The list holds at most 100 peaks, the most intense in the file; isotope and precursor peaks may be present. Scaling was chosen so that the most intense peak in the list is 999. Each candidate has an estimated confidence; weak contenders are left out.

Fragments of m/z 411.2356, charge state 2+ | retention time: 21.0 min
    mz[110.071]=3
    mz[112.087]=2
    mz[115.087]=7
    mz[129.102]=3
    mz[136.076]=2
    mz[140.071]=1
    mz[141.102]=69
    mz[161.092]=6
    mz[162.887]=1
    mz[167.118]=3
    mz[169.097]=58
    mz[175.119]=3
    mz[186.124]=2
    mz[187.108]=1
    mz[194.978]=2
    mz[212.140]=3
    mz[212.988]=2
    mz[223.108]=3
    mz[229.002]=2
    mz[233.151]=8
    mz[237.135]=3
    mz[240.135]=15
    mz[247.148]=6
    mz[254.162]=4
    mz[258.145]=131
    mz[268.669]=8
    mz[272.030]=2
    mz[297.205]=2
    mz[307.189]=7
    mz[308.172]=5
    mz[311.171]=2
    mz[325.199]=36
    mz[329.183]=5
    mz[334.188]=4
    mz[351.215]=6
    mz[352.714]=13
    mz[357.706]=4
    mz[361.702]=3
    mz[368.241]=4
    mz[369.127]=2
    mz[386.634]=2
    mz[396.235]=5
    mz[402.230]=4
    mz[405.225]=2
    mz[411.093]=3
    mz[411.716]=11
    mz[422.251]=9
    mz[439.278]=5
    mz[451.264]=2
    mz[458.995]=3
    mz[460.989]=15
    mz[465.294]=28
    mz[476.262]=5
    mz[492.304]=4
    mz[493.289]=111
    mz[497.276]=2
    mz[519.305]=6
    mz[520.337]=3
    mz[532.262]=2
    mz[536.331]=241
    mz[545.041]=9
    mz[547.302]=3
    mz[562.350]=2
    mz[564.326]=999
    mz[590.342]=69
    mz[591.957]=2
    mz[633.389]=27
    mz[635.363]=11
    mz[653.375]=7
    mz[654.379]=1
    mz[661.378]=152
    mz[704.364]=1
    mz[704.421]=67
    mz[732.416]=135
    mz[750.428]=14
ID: APRPAAPAA - confident
Modifications: none
Calculated monoisotopic mass: 820.4555 Da
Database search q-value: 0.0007
Source protein: Splicing factor, suppressor of white-apricot homolog (SFSWAP, Q12872)
Location: 876-884
Taxon: Homo sapiens
Peak assignments:
564.326: b6
536.331: a6
661.378: b7
732.416: b8
258.145: y3
493.289: b5
141.102: a2
590.342: int PRPAAP
704.421: a8
169.097: b2
325.199: b3
465.294: a5
240.135: y3-H2O
750.428: y8
422.251: b4
307.189: b3-H2O
653.375: y7
351.215: int PRP
247.148: b5^2+
161.092: y2
396.235: int RPAA
308.172: b3-NH3
329.183: y4
476.262: b5-NH3
357.706: b8-H2O^2+
254.162: int PR
402.230: precursor-H2O^2+
547.302: b6-NH3
112.087: immonium R-NH3
497.276: y6
405.225: b4-NH3
311.171: y4-H2O
297.205: a3
654.379: y7 isotope

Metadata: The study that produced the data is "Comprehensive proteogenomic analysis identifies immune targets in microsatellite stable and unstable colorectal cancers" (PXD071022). The analysed material came from Homo sapiens. Experimental condition: material: primary tumor tissue (colon); clinical group: colorectal adenocarcinoma; extract: HLA class I peptides (W6/32 immunoprecipitation). The peptides were measured without protease digestion. The data come from Orbitrap Ascend.